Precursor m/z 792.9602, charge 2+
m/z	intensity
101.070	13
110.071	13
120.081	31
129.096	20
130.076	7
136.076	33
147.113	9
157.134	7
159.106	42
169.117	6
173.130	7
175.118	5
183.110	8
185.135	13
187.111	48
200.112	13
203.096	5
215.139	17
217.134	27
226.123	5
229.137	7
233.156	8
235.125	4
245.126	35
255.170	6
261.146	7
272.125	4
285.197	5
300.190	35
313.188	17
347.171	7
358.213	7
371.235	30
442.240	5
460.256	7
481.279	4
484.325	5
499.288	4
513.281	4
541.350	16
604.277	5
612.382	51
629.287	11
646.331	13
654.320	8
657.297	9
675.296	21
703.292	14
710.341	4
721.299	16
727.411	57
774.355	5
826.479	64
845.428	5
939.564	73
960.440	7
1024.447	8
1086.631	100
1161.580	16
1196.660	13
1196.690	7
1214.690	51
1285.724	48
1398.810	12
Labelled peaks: 1086.631 = y10; 939.564 = y9; 826.479 = y8; 727.411 = y7; 1214.690 = b12; 612.382 = y6; 187.111 = b2; 1285.724 = y12; 300.190 = b3; 120.081 = Imm-F; 371.235 = b4; 215.139 = y2; 313.188 = internal-LAQ; 541.350 = y5; 101.070 = Imm-Q; 1196.660 = b12-H2O; 1398.810 = y13; 460.256 = internal-LAQF; 347.171 = internal-AQF; 1196.690 = y11-H2O; 484.325 = y4; 499.288 = b5; 481.279 = b5-H2O
Possible peptides:
#1 SVLAQFLVDAGIRPV, probability 0.99
Elemental formula: C73H121N19O20
Calculated monoisotopic mass: 1583.9035 Da
Error: +1.5 ppm
Explained intensity: 61%
Bonds covered: 12 of 14
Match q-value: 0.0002
Order not fixed by the main ion series: S1-V2, P14-V15

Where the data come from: Proteolysis was carried out with trypsin.